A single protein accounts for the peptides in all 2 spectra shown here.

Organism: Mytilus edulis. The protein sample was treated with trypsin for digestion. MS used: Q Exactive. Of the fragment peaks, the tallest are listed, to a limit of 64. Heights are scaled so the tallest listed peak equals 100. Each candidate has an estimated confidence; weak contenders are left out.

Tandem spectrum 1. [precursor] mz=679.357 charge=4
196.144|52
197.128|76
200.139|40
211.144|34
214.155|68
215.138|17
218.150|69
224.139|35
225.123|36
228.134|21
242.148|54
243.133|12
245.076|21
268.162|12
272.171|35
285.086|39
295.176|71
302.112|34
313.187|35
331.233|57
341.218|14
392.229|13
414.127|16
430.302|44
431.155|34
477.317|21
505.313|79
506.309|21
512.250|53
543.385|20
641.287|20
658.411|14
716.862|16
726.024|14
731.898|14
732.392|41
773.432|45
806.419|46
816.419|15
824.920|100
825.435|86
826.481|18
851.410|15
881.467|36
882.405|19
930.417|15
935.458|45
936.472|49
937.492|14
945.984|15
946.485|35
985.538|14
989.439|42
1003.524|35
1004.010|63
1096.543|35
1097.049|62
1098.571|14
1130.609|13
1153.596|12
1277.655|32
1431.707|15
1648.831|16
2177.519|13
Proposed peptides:
- QLAPIWDELGEK[+57.0215]FNDKDDIVIAK (fairly high)
Annotation:
m/z 200.139: y2-H2O
m/z 211.144: internal PI
m/z 214.155: a2
m/z 215.138: internal EL-CO
m/z 218.150: y2
m/z 224.139: b2-H2O
m/z 225.123: b2-NH3
m/z 242.148: b2
m/z 243.133: internal EL
m/z 245.076: internal DE
m/z 295.176: b3-H2O
m/z 302.112: internal WD
m/z 313.187: b3
m/z 331.233: y3
m/z 392.229: b4-H2O
m/z 430.302: y4
m/z 431.155: internal WDE
m/z 505.313: b5-H2O
m/z 512.250: internal PIWD
m/z 543.385: y5
m/z 641.287: internal PIWDE
m/z 658.411: y6
m/z 731.898: y12++
m/z 773.432: y7
m/z 806.419: b7-H2O
m/z 816.419: y14-NH3++
m/z 824.920: y14++
m/z 881.467: y15++
m/z 935.458: b8-H2O
m/z 937.492: y16-NH3++
m/z 945.984: y16++
m/z 1096.543: y18++
m/z 1097.049: y18++ iso1
m/z 1130.609: y10
m/z 1277.655: y11
m/z 1648.831: y14

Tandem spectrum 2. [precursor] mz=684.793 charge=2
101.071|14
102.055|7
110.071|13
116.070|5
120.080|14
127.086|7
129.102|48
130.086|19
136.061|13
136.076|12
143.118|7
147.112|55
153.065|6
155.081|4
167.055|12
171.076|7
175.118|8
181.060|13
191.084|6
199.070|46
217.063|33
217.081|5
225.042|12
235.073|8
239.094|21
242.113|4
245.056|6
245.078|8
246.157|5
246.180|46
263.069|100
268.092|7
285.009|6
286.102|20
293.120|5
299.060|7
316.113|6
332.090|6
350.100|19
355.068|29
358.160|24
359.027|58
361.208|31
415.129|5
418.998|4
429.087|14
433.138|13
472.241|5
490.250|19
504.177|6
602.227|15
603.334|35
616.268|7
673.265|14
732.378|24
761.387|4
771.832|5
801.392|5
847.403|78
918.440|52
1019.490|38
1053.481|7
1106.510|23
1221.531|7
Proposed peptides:
- M[+15.9949]DSTAN[+0.9840]EIEDVK (high)
Annotation:
m/z 102.055: immonium E
m/z 129.102: y1-H2O
m/z 130.086: y1-NH3
m/z 147.112: y1
m/z 199.070: b2-CH4SO
m/z 217.081: internal N[+0.9840]E-CO
m/z 235.073: a2
m/z 245.056: b2-H2O
m/z 245.078: internal N[+0.9840]E
m/z 246.180: y2
m/z 263.069: b2
m/z 286.102: b3-CH4SO
m/z 316.113: internal AN[+0.9840]E
m/z 332.090: b3-H2O
m/z 350.100: b3
m/z 358.160: internal N[+0.9840]EI
m/z 361.208: y3
m/z 433.138: b4-H2O
m/z 472.241: y4-H2O
m/z 490.250: y4
m/z 504.177: b5-H2O
m/z 603.334: y5
m/z 732.378: y6
m/z 847.403: y7
m/z 918.440: y8
m/z 1019.490: y9
m/z 1106.510: y10
m/z 1221.531: y11

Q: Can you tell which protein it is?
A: Protein disulfide-isomerase (MEDL_49254, A0A8S3TYR7).

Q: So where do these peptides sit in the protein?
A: QLAPIWDELGEKFNDKDDIVIAK (398-420), MDSTANEIEDVK (421-432).

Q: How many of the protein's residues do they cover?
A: 35 out of 497 residues (7%).